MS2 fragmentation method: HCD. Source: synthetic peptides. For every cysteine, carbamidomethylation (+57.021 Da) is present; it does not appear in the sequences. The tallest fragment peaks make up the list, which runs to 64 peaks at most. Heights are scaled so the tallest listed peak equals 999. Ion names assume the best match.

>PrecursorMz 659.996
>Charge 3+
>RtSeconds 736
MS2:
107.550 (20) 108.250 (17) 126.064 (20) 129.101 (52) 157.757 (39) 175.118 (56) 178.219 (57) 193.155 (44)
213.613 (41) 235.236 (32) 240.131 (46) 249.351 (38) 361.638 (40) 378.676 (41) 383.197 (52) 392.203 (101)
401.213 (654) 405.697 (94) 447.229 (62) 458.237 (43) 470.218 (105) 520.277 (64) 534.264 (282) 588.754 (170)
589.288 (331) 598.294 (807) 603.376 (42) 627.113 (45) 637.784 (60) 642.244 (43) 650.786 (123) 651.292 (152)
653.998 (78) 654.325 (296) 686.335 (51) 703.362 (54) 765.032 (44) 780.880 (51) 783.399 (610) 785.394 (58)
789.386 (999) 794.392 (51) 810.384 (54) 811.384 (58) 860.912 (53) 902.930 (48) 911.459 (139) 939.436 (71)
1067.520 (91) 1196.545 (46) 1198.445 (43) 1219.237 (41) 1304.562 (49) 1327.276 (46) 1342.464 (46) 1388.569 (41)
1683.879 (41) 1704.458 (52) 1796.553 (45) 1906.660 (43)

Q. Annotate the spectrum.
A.
- 175.118: y1
- 392.203: y7++
- 401.213: y3
- 405.697: b7++
- 447.229: y8-H2O++
- 458.237: b4
- 470.218: b8++
- 520.277: y9++
- 534.264: b9++
- 589.288: b10-H2O++
- 598.294: b10++
- 653.998: p-H2O+++
- 654.325: p-NH3+++
- 703.362: b12++
- 780.880: b14-NH3++
- 783.399: y7
- 789.386: b14++
- 810.384: b7
- 860.912: y15++
- 911.459: y8
- 939.436: b8
- 1067.520: b9

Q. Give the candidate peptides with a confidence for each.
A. TRAEQSHEKQPLGDPER
Match confidence: 0.99

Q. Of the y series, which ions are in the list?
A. y1, y3, y7, y8, y9 and y15.

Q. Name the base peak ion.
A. You are looking at b14++ at m/z 789.386, which corresponds to the first 14 residues (TRAEQSHEKQPLGD), charge 2+.

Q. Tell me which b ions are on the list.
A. b4, b7, b8, b9, b10, b12 and b14.